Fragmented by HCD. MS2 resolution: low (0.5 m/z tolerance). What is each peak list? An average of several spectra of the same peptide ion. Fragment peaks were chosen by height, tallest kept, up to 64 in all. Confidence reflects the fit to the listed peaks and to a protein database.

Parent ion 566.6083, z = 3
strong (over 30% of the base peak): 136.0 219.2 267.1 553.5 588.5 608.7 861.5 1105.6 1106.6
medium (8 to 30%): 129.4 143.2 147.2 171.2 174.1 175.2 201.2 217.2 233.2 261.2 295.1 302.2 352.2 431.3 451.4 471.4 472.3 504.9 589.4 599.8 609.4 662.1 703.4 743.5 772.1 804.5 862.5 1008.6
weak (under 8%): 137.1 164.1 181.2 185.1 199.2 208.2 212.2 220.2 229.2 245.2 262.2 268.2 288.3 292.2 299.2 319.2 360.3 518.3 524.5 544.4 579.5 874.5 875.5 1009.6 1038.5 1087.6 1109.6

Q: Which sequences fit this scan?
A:
* YMGIQPFGTDHYLR | 99%

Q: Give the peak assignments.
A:
1105.6  y9
136.0  Y immonium
267.1  a2
588.5  y4
553.5  y9^2+
861.5  y7
1106.6  y9 isotope
1008.6  y8
352.2  b3
233.2  b4^2+
175.2  y1
504.9  y8^2+
295.1  b2
431.3  y7^2+
589.4  y4 isotope
862.5  y7 isotope
703.4  y5
451.4  y3
804.5  y6
288.3  y2
1009.6  y8 isotope
1087.6  y9-H2O
544.4  y9-H2O^2+

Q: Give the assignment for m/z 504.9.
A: At m/z 504.9 the ion is y8^2+, which denotes the last 8 residues (FGTDHYLR), charge 2+.